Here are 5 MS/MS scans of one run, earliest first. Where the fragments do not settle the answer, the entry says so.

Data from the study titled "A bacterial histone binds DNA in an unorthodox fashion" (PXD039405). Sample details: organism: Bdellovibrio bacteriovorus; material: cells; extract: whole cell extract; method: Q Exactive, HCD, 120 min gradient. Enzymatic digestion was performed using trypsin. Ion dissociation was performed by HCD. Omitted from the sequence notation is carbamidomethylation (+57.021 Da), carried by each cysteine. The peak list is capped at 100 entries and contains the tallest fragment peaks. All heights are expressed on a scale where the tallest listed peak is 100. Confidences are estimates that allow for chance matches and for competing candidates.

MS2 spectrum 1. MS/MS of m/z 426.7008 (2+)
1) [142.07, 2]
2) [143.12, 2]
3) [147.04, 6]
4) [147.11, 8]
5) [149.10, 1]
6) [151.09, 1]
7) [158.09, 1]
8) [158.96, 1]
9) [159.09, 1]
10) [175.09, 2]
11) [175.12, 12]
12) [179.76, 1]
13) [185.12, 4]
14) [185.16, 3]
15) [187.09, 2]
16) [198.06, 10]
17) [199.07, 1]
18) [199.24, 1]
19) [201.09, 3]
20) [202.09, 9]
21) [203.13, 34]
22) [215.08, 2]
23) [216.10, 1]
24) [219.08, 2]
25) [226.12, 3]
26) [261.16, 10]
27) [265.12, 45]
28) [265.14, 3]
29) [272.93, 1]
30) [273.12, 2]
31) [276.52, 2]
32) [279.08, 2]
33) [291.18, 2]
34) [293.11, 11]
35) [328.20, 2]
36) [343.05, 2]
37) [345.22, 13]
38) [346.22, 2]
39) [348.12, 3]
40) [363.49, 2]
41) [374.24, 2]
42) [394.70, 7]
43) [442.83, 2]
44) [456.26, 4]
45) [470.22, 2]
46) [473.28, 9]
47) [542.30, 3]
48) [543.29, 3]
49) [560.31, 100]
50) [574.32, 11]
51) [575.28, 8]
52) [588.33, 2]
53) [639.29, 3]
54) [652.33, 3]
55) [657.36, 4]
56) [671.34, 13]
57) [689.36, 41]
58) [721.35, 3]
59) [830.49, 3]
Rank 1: MM(+15.99)AEINK
Confidence: 75%
Other possibilities: M(+15.99)MAEINK, probability 15%
Measured neutral mass: 851.387 Da
Labelled peaks (best match): 147.11 (y1), 215.08 (b2-CH4SO), 261.16 (y2), 279.08 (b2), 374.24 (y3), 394.70 (precursor-CH4SO²⁺), 574.32 (y5), 657.36 (y6-CH4SO), 721.35 (y6)
Likely also present: YESQGLR/2 at m/z 426.71, with 175.12 (y1), 293.11 (b2), 345.22 (y3), 473.28 (y4), 560.31 (y5), 689.36 (y6)

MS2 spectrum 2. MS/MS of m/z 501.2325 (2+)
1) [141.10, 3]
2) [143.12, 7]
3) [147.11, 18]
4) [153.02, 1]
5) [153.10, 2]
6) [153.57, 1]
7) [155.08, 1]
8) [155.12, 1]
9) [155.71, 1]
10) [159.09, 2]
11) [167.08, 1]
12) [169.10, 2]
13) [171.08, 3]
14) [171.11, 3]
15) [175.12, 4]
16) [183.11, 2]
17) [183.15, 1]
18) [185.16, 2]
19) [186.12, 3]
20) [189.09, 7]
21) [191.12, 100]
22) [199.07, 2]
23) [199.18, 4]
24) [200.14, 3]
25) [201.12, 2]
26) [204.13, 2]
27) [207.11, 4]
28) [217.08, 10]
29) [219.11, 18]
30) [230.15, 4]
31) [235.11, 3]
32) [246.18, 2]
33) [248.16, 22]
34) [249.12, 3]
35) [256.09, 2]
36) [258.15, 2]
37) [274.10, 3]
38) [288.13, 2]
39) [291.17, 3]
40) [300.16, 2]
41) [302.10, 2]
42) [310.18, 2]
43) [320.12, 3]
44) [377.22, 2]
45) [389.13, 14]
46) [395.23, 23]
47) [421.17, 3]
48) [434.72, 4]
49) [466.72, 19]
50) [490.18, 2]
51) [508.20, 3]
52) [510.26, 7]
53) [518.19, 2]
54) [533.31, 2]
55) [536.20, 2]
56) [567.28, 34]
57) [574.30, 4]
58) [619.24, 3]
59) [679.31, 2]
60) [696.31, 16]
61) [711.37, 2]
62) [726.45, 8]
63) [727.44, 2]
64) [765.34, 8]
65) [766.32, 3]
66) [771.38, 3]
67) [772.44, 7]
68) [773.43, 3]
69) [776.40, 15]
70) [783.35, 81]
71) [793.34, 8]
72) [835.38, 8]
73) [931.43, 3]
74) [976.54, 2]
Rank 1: AFSEGDFTK
Confidence: 99%
Other possibilities: nothing close
Calculated monoisotopic mass: 1000.4502 Da
Cleavages seen: 7 of 8
Measured neutral mass: 1000.450 Da
Labelled peaks: 147.11 (y1), 189.09 (int(SE-CO)), 191.12 (a2), 199.07 (int(SE-H2O)), 207.11 (int(FS-CO)), 217.08 (int(SE)), 219.11 (b2), 230.15 (y2-H2O), 235.11 (int(FS)), 248.16 (y2), 249.12 (int(FT)), 256.09 (int(SEG-H2O)), 274.10 (int(SEG)), 288.13 (b3-H2O), 302.10 (int(EGD)), 320.12 (int(GDF)), 377.22 (y3-H2O), 389.13 (int(SEGD)), 395.23 (y3), 421.17 (int(FSEG)), 510.26 (y4), 567.28 (y5), 696.31 (y6), 765.34 (y7-H2O), 766.32 (y7-NH3), 783.35 (y7)

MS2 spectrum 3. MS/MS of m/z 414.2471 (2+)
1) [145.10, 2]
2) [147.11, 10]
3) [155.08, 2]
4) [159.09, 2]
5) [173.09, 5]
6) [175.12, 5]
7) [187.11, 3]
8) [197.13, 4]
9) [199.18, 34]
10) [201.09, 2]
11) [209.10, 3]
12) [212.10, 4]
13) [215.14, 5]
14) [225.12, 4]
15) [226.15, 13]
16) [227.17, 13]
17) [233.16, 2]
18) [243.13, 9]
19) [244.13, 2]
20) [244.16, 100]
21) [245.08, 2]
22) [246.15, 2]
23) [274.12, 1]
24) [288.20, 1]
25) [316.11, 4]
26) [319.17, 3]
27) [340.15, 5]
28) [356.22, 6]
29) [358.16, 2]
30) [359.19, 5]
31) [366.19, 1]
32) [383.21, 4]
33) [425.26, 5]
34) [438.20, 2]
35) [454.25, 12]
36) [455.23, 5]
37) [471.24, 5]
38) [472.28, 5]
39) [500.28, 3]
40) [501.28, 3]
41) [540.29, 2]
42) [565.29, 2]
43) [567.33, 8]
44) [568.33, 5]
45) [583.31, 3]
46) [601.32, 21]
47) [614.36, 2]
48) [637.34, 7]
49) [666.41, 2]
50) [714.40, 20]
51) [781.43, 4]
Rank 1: ILEIDPK
Confidence: 99%
Other possibilities: nothing close
Calculated monoisotopic mass: 826.4800 Da
Cleavages seen: 6 of 6
Measured neutral mass: 826.480 Da
Labelled peaks: 147.11 (y1), 199.18 (a2), 215.14 (int(LE-CO)), 225.12 (int(LE-H2O)), 226.15 (y2-H2O), 227.17 (b2), 243.13 (int(LE)), 244.16 (y2), 340.15 (int(EID-H2O)), 356.22 (b3), 358.16 (int(EID)), 359.19 (y3), 471.24 (int(LEID)), 472.28 (y4), 583.31 (y5-H2O), 601.32 (y5), 714.40 (y6)

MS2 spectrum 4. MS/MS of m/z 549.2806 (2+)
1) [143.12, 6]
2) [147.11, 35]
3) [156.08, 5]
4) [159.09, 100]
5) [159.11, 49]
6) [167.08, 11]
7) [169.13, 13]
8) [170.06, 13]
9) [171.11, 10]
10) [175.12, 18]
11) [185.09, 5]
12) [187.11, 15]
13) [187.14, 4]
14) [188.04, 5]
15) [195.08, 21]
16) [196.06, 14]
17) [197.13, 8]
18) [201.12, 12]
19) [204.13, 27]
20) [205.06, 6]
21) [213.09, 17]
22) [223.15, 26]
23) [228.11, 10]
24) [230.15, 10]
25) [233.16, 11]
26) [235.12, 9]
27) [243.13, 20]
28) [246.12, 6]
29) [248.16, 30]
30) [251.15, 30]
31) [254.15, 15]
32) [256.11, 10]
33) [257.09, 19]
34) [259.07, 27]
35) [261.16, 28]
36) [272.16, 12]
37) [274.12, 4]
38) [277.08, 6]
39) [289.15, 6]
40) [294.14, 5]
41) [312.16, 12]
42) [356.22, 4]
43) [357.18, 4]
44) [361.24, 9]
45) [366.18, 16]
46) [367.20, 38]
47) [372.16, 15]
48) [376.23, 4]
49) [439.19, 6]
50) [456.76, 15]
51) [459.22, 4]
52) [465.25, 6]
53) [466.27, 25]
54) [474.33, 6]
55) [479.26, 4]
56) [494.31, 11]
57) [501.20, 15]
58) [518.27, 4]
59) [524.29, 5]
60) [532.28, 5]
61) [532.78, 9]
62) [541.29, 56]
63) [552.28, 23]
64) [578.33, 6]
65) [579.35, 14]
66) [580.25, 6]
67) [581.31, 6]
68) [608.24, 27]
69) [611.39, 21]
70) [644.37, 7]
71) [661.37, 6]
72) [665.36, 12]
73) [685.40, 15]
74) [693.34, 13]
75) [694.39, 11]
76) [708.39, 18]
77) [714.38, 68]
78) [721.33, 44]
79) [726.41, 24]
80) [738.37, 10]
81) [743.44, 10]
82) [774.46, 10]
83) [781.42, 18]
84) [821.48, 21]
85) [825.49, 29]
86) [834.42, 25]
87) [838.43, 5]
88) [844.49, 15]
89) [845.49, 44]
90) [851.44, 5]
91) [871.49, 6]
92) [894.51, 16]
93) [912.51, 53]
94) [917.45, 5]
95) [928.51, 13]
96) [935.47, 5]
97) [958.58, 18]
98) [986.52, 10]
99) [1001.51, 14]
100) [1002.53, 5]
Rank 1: EM(+15.99)LEIVYGK
Confidence: 99%
Other possibilities: nothing close
Calculated monoisotopic mass: 1096.5474 Da
Cleavages seen: 7 of 8
Measured neutral mass: 1096.547 Da
Labelled peaks: 147.11 (y1), 187.11 (y2-NH3), 204.13 (y2), 213.09 (b2-CH4SO), 259.07 (b2-H2O), 277.08 (b2), 367.20 (y3), 372.16 (b3-H2O), 466.27 (y4), 501.20 (b4-H2O), 579.35 (y5), 708.39 (y6), 821.48 (y7)

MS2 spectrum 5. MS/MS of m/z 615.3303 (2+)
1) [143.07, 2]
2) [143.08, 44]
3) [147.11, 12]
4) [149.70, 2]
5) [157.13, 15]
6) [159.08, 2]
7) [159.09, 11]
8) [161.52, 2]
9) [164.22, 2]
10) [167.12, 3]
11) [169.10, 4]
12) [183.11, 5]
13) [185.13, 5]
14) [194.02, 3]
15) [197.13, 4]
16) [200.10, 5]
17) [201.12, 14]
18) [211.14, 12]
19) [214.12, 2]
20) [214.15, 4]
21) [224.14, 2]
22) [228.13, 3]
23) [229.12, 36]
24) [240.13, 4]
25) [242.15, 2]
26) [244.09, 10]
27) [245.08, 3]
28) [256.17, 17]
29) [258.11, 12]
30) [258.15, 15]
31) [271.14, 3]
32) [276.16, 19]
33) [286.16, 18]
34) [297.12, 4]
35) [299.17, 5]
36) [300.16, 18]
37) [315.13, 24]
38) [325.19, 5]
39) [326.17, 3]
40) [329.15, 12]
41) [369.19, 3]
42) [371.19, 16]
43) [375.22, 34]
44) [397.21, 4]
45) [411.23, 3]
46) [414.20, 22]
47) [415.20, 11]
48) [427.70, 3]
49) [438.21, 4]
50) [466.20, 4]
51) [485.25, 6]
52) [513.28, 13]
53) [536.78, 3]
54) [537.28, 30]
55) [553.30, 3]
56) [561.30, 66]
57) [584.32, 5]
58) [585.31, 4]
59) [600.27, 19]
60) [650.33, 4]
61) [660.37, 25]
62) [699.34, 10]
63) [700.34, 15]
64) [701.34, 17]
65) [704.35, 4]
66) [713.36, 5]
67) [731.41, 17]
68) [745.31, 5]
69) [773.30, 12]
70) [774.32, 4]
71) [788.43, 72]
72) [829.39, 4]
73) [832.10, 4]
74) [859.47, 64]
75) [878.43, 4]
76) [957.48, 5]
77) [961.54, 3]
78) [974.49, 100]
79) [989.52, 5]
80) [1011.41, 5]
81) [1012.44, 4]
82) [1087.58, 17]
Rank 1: AALDAGAVWVEK
Confidence: 99%
Other possibilities: nothing close
Calculated monoisotopic mass: 1228.6452 Da
Cleavages seen: 10 of 11
Measured neutral mass: 1228.646 Da
Labelled peaks: 143.08 (b2), 147.11 (y1), 157.13 (int(AL-CO)), 159.09 (imm(W)), 185.13 (int(AL)), 200.10 (int(AGA)), 201.12 (int(LD-CO)), 228.13 (int(GAV)), 229.12 (int(LD)), 244.09 (int(DAG)), 256.17 (b3), 258.15 (y2-H2O), 276.16 (y2), 286.16 (int(VW)), 299.17 (int(AGAV)), 300.16 (int(ALD)), 315.13 (int(DAGA)), 371.19 (b4), 375.22 (y3), 415.20 (int(WVE)), 561.30 (y4), 660.37 (y5), 731.41 (y6), 788.43 (y7), 859.47 (y8), 974.49 (y9), 1087.58 (y10)